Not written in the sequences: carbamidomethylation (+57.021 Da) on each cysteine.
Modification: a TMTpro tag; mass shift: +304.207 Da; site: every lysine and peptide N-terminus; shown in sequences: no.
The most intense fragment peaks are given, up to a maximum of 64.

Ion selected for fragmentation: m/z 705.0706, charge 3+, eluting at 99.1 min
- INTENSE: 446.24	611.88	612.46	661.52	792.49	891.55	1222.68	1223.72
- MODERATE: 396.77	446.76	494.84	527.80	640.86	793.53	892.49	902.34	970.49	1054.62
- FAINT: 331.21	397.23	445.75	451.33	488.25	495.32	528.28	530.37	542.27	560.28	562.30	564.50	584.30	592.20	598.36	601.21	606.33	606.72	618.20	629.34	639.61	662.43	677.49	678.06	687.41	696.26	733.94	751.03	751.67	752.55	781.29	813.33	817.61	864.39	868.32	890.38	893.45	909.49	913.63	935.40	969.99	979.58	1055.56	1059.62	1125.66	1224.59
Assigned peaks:
488.25	y4
1054.62	y9
527.80	y9++
1125.66	y10 +A
1222.68	y11 +P
611.88	y11++
562.30	b3 +LSG
792.49	b5 +VM
396.77	b5++
891.55	b6 +V
446.76	b6++
494.84	b7++ +P
1059.62	b8 +A
530.37	b8++
913.63	b15++
661.52	y12++ or b4
970.49	b16++ or b7-H2O
793.53	b5 iso1
892.49	b6 iso1
1055.56	y9 iso1
1223.72	y11 iso1
Proposed peptides:
- LSGVMVPAPIQDLEALR: 99%
Formula: C88[13C]7H162N22[15N]2O27S
Theoretical neutral mass: 2112.1938 Da
Precursor mass error: -1.8 ppm
Matched intensity: 66%
Source protein: Ataxin-10 (ATXN10, Q9UBB4)
Residues: 11-27
Stretches of unproven order: L1-G3, V4-M5, P9-L13, E14-A15, L16-R17

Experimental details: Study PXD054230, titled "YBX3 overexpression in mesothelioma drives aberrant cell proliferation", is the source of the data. Organism(s): Homo sapiens. Sample details: material: cultured cells; mixed conditions: mesothelioma patient-derived cell lines 7T, 8T, 13T and healthy primary control cells. Digestion protease: trypsin. Acquisition: CID on Orbitrap Fusion Lumos. Low-resolution MS/MS; allow 0.5 m/z on fragment masses.